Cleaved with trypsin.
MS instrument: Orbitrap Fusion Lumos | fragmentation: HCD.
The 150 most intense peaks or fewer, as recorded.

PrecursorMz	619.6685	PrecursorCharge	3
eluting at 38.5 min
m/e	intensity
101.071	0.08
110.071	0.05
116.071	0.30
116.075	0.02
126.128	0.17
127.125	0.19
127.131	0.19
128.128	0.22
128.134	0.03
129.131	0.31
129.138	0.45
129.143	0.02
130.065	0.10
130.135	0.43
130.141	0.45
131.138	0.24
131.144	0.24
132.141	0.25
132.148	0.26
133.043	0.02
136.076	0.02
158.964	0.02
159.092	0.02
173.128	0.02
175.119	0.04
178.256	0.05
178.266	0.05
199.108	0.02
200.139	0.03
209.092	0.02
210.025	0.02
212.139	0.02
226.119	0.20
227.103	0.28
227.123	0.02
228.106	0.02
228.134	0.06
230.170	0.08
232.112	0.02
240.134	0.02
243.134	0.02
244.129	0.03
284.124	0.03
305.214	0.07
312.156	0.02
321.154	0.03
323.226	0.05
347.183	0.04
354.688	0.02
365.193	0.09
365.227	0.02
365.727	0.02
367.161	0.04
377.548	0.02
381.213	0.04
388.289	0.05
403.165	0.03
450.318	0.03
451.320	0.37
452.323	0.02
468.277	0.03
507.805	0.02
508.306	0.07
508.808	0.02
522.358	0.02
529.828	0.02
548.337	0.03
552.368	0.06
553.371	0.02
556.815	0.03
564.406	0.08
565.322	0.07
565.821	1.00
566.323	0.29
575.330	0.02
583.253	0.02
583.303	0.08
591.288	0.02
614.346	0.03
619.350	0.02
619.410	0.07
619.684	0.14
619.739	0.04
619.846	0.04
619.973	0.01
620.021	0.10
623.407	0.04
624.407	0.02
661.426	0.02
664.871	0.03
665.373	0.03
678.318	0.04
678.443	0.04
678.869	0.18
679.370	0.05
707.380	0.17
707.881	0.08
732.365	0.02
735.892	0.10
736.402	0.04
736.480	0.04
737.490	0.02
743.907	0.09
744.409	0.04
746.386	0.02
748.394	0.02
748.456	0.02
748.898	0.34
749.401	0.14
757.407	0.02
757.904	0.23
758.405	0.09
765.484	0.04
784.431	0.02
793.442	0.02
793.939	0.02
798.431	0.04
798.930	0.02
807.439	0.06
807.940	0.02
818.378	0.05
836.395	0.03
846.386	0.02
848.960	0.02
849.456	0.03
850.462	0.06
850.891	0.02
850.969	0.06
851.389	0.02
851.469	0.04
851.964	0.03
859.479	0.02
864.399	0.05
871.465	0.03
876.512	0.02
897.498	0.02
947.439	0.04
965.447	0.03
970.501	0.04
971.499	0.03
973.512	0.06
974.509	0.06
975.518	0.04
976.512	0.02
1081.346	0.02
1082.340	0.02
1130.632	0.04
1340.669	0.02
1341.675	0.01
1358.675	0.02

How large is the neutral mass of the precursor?
First m/z − 1.00728, then × 3: 1855.984 Da.

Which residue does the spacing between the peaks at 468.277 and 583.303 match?
The step is 115.026; aspartate (D) has residue mass 115.027 and matches it.

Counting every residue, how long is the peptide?
Its length is 11 residues.

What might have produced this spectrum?
[TMTpro]-YDK[TMTpro]DPEGTVQP
Probability: 0.99

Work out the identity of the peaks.
101.071 (immonium Q), 116.071 (y1), 126.128 (reporter), 127.125 (reporter), 127.131 (reporter), 128.128 (reporter), 128.134 (reporter), 129.131 (reporter), 129.138 (reporter), 129.143 (reporter), 130.135 (reporter), 130.141 (reporter), 131.138 (reporter), 131.144 (reporter), 132.141 (reporter), 132.148 (reporter), 136.076 (immonium Y), 200.139 (int VQ-CO), 226.119 (y2-H2O), 227.103 (y2-NH3), 227.123 (y2-H2O iso1), 228.106 (y2-NH3 iso1), 228.134 (int VQ), 244.129 (y2), 284.124 (int PEG), 305.214 (tag ion), 468.277 (b1), 508.306 (b3 2+), 508.808 (b3 2+ iso1), 548.337 (int DK[TMTpro]), 556.815 (b4-H2O 2+), 565.821 (b4 2+), 566.323 (b4 2+ iso1), 583.303 (b2), 614.346 (b5 2+), 678.869 (b6 2+), 679.370 (b6 2+ iso1), 707.380 (b7 2+), 707.881 (b7 2+ iso1), 748.898 (b8-H2O 2+), 749.401 (b8-H2O 2+ iso1), 757.904 (b8 2+), 758.405 (b8 2+ iso1), 798.431 (b9-H2O 2+), 798.930 (b9-H2O 2+ iso1), 807.439 (b9 2+), 807.940 (b9 2+ iso1), 871.465 (b10 2+), 1130.632 (b4)

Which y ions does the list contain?
y1 and y2.

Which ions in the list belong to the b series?
b1, b2, b3, b4, b5, b6, b7, b8, b9 and b10.